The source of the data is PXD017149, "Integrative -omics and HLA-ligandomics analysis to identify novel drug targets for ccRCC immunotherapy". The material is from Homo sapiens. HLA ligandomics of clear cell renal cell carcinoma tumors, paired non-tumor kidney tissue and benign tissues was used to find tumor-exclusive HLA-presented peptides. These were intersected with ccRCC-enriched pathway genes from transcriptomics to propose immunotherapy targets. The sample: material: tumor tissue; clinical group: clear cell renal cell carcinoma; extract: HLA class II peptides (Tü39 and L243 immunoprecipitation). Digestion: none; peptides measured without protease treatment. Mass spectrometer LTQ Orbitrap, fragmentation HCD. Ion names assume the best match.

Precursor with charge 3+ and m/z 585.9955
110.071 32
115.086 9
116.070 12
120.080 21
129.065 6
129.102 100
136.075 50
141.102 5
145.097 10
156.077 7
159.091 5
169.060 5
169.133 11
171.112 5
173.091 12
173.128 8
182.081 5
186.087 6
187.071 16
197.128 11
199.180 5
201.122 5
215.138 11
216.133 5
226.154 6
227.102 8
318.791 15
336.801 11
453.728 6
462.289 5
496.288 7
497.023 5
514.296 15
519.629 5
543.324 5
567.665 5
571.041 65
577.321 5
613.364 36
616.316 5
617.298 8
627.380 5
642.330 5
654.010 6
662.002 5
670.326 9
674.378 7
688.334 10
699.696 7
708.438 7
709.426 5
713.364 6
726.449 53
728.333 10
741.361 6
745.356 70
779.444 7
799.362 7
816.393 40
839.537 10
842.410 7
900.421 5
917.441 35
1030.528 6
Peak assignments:
* 617.298 = y5
* 688.334 = y6 +A
* 745.356 = y7 +G
* 816.393 = y8 +A
* 917.441 = y9 +T
* 1030.528 = y10 +I
* 186.087 = b2 +AN
* 514.296 = b5 +SKL
* 613.364 = b6 +V
* 726.449 = b7 +I
* 839.537 = b8 +I
* 187.071 = y2-H2O
* 670.326 = y6-H2O
* 728.333 = y7-NH3
* 799.362 = y8-NH3
* 900.421 = y9-NH3
* 169.060 = b2-NH3
* 496.288 = b5-H2O
* 708.438 = b7-H2O
* 709.426 = b7-NH3
* 129.065 = internal-AG
* 145.097 = internal-TA-CO
* 173.091 = internal-TA
* 197.128 = internal-IT-H2O
* 215.138 = internal-IT
* 216.133 = internal-SK
Sequence: ANSKLVIITAGARQQEG, probability 0.99
Molecular formula: C74H130N24O25
Neutral mass: 1754.965 Da